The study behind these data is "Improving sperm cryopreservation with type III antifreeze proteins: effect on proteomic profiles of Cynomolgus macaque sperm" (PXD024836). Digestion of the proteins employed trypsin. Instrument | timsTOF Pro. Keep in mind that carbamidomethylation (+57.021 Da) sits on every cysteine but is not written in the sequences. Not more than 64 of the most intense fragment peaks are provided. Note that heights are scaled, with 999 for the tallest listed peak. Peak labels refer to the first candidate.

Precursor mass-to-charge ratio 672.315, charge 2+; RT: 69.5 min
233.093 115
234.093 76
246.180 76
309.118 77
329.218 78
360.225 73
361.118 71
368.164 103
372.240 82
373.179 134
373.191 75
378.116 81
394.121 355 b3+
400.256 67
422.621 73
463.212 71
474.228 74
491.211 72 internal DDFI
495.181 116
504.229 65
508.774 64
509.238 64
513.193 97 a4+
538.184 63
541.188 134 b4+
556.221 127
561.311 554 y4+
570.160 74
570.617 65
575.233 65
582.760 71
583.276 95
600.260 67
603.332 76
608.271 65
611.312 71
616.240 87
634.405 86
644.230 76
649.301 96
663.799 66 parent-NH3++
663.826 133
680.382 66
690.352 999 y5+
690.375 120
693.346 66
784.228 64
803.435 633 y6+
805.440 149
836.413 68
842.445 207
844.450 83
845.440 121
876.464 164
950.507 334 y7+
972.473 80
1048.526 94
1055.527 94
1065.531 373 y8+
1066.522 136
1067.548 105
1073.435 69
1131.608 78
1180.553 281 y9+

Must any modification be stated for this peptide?
No, none.

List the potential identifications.
YDDFIECLLR
Posterior probability: 0.99

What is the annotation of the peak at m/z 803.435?
m/z 803.435 is due to y6+, that is, the last 6 residues (IECLLR), charge 1+.

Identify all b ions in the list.
b3 and b4.